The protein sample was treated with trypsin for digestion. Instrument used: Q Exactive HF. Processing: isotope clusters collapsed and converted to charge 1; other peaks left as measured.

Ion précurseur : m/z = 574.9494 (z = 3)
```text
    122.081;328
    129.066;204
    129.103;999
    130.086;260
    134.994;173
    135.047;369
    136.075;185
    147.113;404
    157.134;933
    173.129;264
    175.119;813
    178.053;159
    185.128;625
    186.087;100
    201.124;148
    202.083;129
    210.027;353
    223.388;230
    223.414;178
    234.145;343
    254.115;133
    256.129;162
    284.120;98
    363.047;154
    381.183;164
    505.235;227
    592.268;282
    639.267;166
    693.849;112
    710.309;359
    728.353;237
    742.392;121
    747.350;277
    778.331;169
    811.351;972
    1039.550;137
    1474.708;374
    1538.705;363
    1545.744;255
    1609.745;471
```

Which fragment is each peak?
147.113 [y1] | 234.145 [y2] | 381.183 [y3] | 639.267 [y5] | 710.309 [y6] | 811.351 [y7] | 1538.705 [y14] | 1609.745 [y15] | 185.128 [b2] | 129.103 [y1-H2O] | 130.086 [y1-NH3] | 747.350 [y7-CH4SO] | 1474.708 [y14-CH4SO] | 1545.744 [y15-CH4SO] | 157.134 [a2] | 173.129 [int VT-CO] | 186.087 [int GQ] | 201.124 [int VT] | 202.083 [int SN]

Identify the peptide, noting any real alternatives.
IASNGQNKVTAEEM[Oxidation]SK
ID confidence: 0.99